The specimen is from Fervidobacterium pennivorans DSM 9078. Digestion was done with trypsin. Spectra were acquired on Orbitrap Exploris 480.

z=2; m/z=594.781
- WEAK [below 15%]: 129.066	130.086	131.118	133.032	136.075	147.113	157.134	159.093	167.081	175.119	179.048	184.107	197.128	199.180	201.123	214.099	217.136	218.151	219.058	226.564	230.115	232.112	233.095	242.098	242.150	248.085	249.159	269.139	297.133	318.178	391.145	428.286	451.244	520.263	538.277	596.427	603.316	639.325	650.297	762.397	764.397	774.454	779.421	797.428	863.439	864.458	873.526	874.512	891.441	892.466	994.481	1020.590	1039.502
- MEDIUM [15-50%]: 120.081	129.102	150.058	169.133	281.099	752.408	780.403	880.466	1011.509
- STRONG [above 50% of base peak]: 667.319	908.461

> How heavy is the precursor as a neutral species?
It is 1187.547 Da, since (m/z − 1.00728) × 2 gives that value.

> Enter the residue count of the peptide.
9 residues in total.

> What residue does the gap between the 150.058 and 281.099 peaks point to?
The step is 131.041; methionine (M) has residue mass 131.040 and matches it.

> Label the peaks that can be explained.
[(120.081, "F immonium"), (150.058, "y1"), (242.150, "int. IQ"), (281.099, "y2"), (391.145, "y3-H2O"), (451.244, "b3"), (538.277, "b4"), (639.325, "a5"), (650.297, "b5-NH3"), (667.319, "b5"), (752.408, "a6"), (762.397, "b6-H2O"), (780.403, "b6"), (880.466, "a7"), (891.441, "b7-NH3"), (908.461, "b7"), (1011.509, "a8"), (1039.502, "b8")]

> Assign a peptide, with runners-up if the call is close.
RFFSEIQMM
Confidence: almost certain

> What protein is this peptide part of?
Glutamate dehydrogenase (Ferpe_1357, H9UD41), residues 135 to 143.

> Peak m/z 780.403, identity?
The peak at m/z 780.403 belongs to b6, i.e. the first 6 residues (RFFSEI), charge 1+.

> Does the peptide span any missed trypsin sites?
1 left uncut: after R1.